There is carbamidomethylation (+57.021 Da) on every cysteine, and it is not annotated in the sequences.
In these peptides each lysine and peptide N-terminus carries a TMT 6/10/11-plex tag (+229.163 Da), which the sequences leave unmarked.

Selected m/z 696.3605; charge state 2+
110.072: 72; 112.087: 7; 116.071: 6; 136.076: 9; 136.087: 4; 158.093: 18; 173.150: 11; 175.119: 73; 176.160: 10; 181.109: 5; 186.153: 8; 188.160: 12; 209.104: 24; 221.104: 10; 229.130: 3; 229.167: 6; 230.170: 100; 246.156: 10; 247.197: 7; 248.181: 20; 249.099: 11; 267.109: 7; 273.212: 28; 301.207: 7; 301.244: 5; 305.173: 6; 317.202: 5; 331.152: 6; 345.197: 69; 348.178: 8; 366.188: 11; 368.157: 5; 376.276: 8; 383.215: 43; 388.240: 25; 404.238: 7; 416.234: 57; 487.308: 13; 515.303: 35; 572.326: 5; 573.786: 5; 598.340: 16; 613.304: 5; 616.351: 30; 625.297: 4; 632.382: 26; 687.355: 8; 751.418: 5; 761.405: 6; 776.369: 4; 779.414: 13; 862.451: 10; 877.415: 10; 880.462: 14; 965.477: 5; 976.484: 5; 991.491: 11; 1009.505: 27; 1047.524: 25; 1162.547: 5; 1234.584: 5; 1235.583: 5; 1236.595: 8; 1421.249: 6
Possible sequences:
1. DAVTYTEHAR, probability 99%
Elemental formula: C57[13C]4H95N16[15N]O20 | Theoretical neutral mass: 1390.7044 Da | Bond coverage: 9 of 9 | Precursor neutral mass: 1390.706 Da | Order not shown by the fragments: none
Fragment ions: 110.07: immonium H | 112.09: immonium R-NH3 | 136.08: immonium Y | 158.09: y1-NH3 | 175.12: y1 | 181.11: int(HA-CO) | 209.10: int(HA) | 229.13: y2-NH3 | 230.17: whole tag | 246.16: y2 | 249.10: int(EH-H2O) | 267.11: int(EH) | 317.20: a1 | 345.20: b1 | 366.19: y3-NH3 | 368.16: int(TEH) | 383.22: y3 | 388.24: a2 | 416.23: b2 | 487.31: a3 | 515.30: b3 | 573.79: b8++ | 598.34: b4-H2O | 613.30: y5 | 616.35: b4 | 687.36: prec-H2O++ | 751.42: a5 | 761.41: b5-H2O | 776.37: y6 | 779.41: b5 | 862.45: b6-H2O | 877.42: y7 | 880.46: b6 | 976.48: y8 | 991.49: b7-H2O | 1009.51: b7 | 1047.52: y9

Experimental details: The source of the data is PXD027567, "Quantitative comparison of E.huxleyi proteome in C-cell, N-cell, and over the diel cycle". Origin (species): Emiliania huxleyi. The peptides come from proteins digested with trypsin. Precursors were fragmented using HCD; instrument: Q Exactive HF.